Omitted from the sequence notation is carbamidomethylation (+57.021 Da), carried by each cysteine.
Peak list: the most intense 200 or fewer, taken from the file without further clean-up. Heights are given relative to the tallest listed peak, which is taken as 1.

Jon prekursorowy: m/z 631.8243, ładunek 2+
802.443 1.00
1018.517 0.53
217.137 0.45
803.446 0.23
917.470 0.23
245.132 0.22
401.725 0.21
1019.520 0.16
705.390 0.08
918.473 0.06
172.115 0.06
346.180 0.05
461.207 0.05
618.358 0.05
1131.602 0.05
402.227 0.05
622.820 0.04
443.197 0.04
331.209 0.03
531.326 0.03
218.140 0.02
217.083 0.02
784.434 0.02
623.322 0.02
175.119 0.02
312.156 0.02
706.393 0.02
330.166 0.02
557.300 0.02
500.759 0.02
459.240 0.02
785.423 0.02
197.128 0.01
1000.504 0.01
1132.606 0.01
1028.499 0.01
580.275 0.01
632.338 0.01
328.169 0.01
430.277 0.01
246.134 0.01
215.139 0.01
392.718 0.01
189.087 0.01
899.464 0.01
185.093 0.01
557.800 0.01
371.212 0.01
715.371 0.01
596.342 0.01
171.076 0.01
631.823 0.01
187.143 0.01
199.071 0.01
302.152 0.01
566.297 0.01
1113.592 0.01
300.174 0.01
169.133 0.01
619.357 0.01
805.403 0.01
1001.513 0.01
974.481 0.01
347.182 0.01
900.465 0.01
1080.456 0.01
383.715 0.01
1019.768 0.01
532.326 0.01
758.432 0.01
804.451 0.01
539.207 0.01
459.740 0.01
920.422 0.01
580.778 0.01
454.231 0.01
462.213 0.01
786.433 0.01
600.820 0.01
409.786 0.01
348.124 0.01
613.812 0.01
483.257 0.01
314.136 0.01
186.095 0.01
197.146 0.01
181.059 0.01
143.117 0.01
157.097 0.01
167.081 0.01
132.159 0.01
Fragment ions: 175.119 y1, 331.209 y3, 430.277 y4, 531.326 y5, 618.358 y6, 705.390 y7, 802.443 y8, 401.725 y8++, 917.470 y9, 459.240 y9++, 1018.517 y10, 1131.602 y11, 245.132 b2, 346.180 b3, 461.207 b4, 784.434 y8-H2O, 785.423 y8-NH3, 392.718 y8-H2O++, 899.464 y9-H2O, 1000.504 y10-H2O, 500.759 y10-H2O++, 1113.592 y11-H2O, 557.300 y11-H2O++, 328.169 b3-H2O, 443.197 b4-H2O, 217.137 a2, 622.820 prec-H2O++, 631.823 prec++, 157.097 int VG, 167.081 int PS-H2O, 171.076 int ST-H2O, 185.093 int PS, 187.143 int LT-CO, 189.087 int ST, 197.128 int LT-H2O, 199.071 int TD-H2O, 215.139 int LT, 217.083 int TD, 312.156 int LTD-H2O, 314.136 int TDP, 330.166 int LTD, 218.140 a2 M+1, 246.134 b2 M+1, 347.182 b3 M+1, 402.227 y8++ M+1, 459.740 y9++ M+1, 462.213 b4 M+1, 532.326 y5 M+1, 557.800 y11-H2O++ M+1, 619.357 y6 M+1, 623.322 prec-H2O++ M+1, 706.393 y7 M+1, 786.433 y8-NH3 M+1, 803.446 y8 M+1, 804.451 y8 M+2, 900.465 y9-H2O M+1, 918.473 y9 M+1, 1001.513 y10-H2O M+1, 1019.520 y10 M+1, 1132.606 y11 M+1
Interpretation: MLTDPSSTVGVR, firm
Elemental formula: C52H91N15O19S | Error: +0.3 ppm | Bond coverage: 10 of 11 | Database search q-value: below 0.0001 | Protein: Cell shape-determining protein MreC (mreC, A0A0D8FXX3) | Organism: Ferrimicrobium acidiphilum | Precursor neutral mass: 1261.634 Da | Cleavage: one end was not made by the enzyme

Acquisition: The sample was obtained from Ferrimicrobium acidiphilum DSM 19497. Recorded for this sample: strain: DSM 19497; material: cells. enzyme=trypsin. The instrument in this experiment was Orbitrap Fusion; ions were fragmented by HCD.